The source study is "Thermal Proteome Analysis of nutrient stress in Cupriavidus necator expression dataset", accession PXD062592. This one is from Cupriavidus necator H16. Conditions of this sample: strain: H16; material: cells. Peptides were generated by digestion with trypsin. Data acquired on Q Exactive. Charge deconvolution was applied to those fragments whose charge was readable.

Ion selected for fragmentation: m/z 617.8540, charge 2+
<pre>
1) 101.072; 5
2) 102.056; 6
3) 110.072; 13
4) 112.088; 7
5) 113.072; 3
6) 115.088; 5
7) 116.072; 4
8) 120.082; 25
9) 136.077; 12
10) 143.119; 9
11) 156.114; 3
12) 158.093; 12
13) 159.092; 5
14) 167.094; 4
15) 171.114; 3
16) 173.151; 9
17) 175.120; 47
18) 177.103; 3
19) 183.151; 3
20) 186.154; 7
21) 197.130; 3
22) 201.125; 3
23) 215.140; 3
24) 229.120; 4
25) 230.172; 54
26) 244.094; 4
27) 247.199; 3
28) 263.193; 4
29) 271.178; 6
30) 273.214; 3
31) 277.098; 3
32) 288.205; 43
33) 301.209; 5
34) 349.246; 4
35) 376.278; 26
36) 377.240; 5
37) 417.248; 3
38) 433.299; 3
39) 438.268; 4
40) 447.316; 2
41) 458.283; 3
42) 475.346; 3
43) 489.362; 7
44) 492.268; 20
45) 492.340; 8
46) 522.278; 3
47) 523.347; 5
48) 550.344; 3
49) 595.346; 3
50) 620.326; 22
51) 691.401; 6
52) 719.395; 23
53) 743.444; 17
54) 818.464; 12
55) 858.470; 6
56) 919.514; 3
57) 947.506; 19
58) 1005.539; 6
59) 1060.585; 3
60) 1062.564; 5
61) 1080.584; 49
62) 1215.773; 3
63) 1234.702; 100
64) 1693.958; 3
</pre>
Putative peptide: (tmt)-FDQVVELR
Confidence: very strong, 99%
Modifications: a TMT 6/10/11-plex tag on the N-terminus; Precursor mass error: +1.1 ppm; Matched intensity: 64%; Cleavages seen: 7 of 7; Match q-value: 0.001; From protein: 3-isopropylmalate dehydratase large subunit (leuC3, Q0K8G8); Precursor neutral mass: 1233.693 Da; Stretches of unproven order: none
Fragment annotation: 1234.70 precursor | 230.17 cleaved tag | 175.12 y1 | 288.21 y2 | 120.08 F immonium | 719.40 b4 | 620.33 b3 | 492.27 b2 | 947.51 b6 | 743.44 y6 | 158.09 y1-NH3 | 818.46 b5 | 112.09 R-NH3 immonium | 271.18 y2-NH3 | 858.47 y7 | 691.40 a4 | 102.06 E immonium | 101.07 Q immonium | 377.24 b1 | 349.25 a1 | 417.25 y3 | 919.51 a6 | 1060.59 b7